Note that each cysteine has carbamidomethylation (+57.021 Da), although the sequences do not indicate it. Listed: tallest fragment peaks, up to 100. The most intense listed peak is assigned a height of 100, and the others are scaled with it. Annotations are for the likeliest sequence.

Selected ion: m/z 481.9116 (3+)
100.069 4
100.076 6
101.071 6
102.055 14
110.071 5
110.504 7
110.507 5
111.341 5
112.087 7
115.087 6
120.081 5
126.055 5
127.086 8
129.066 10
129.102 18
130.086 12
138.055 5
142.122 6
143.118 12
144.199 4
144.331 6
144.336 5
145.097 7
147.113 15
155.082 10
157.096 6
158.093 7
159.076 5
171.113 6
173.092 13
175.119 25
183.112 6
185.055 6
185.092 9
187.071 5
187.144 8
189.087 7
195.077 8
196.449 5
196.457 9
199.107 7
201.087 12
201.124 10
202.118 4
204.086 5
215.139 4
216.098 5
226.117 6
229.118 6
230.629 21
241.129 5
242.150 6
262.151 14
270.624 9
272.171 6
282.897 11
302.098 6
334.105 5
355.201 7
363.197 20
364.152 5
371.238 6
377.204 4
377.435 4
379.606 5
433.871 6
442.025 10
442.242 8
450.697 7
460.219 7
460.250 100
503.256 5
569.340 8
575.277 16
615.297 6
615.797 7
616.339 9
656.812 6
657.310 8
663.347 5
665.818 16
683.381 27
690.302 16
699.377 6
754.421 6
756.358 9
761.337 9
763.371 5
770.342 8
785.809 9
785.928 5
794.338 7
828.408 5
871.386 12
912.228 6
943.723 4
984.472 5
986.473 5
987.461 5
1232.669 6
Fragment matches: 175.119 (y1 +R), 262.151 (y2 +S), 363.197 (y3 +T), 460.250 (y4 +P), 230.629 (y4++), 575.277 (y5 +D), 690.302 (y6 +D), 761.337 (y7 +A), 615.297 (y11++), 665.818 (y12++ +T), 215.139 (b2 +IT), 371.238 (b3 +R), 569.340 (b5 +PT), 683.381 (b6 +N), 754.421 (b7 +A), 984.472 (b9 +DD), 158.093 (y1-NH3), 442.242 (y4-H2O), 656.812 (y12-H2O++), 657.310 (y12-NH3++), 187.144 (a2), 302.098 (internal ADD), 112.087 (immonium R-NH3), 615.797 (y11++ isotope)
Peptide matches:
1. ITRPTNADDPTSR (99%)
Modified residues: none | Formula: C58H98N20O23 | Error: +1.1 ppm | Explained intensity: 40% | Bond coverage: 11 of 12 | From protein: RRM domain-containing protein (LOC115578243, A0A671V025) | Position in protein: 129-141 | Taxon: Sparus aurata | Measured neutral mass: 1442.713 Da

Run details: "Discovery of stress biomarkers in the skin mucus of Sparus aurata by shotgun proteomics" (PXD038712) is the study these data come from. Species sampled: Sparus aurata. The sample: material: skin mucus; treatment: hypoxia. Proteolysis: trypsin. Instrument for these spectra: Q Exactive.